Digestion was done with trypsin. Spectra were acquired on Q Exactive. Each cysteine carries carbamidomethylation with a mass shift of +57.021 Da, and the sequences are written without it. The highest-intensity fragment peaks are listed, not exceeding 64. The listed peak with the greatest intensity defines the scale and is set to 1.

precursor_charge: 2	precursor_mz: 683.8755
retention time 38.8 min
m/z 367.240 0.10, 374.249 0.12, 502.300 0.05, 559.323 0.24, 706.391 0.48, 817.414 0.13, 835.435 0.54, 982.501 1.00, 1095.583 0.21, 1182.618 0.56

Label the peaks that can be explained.
982.501,y9
1182.618,y11
835.435,y8
706.391,y7
559.323,y6
1095.583,y10
817.414,y8-H2O
367.240,b4-H2O
502.300,y5

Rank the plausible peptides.
ALSLFEFGQGVAK
Confidence: 0.99
Competing matches: none close

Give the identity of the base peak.
That peak, m/z 982.501, is y9: the last 9 residues (FEFGQGVAK), charge 1+.

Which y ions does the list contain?
y5, y6, y7, y8, y9, y10 and y11.